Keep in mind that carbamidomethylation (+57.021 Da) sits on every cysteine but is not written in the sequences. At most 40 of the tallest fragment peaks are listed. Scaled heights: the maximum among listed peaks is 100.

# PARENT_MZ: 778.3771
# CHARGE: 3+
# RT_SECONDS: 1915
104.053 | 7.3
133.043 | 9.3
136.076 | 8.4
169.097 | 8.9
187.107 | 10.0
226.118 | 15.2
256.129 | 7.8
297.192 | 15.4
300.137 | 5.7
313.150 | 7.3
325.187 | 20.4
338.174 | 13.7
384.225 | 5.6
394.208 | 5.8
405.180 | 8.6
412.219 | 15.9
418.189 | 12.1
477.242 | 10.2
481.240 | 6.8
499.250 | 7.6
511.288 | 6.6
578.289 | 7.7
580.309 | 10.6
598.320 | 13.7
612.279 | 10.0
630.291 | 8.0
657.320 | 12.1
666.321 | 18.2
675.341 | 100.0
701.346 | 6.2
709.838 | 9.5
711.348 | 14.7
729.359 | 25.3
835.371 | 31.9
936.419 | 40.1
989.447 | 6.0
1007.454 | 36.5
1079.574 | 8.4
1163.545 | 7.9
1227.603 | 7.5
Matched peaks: 104.053: M immonium, 133.043: C(cam) immonium, 169.097: b2-H2O, 187.107: b2, 226.118: PAG internal, 256.129: SPA internal, 300.137: b3-H2O, 313.150: SPAG internal, 325.187: PAGV internal, 338.174: y7++, 405.180: b4, 412.219: PAGVS internal, 418.189: y8++, 477.242: y5, 511.288: PAGVSV internal, 578.289: y6, 612.279: b7-H2O, 630.291: b7, 666.321: y14++, 675.341: y7, 709.838: y15++, 711.348: b8-H2O, 729.359: b8, 835.371: y8, 936.419: y9, 989.447: y10-H2O, 1007.454: y10, 1163.545: y12, 1227.603: b14
Putative IDs:
#1 VSMSPAGVSVSPAGVATCPTGSTGR, 99%
PTMs: only the fixed ones
Formula: C95H161N29O35S2
Calculated mass: 2332.1151 Da
Error: -2.4 ppm
Share of listed intensity explained: 83%
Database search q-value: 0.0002
From protein: Uncharacterized protein (TGRH88_050710, A0A7J6JX58)
Protein positions: 2809-2833
Taxon: Toxoplasma gondii

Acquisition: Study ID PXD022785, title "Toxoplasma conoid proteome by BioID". The sample originates from Toxoplasma gondii RH. About 2 billion tachyzoites given 150 µM biotin for 24 h, lysed in RIPA, streptavidin magnetic bead enrichment, on-bead trypsin digestion, C18 desalting; nano-UPLC C18 30-min gradient, Q Exactive DDA top-20 HCD, positive mode. The sample: strain: RH Δku80 TATi; material: tachyzoites; treatment: biotin; dose: 150 µM; time: 24 h; medium: ED1 medium in human foreskin fibroblasts; extract: streptavidin pulldown. The proteins were cleaved with trypsin. Acquired on Q Exactive.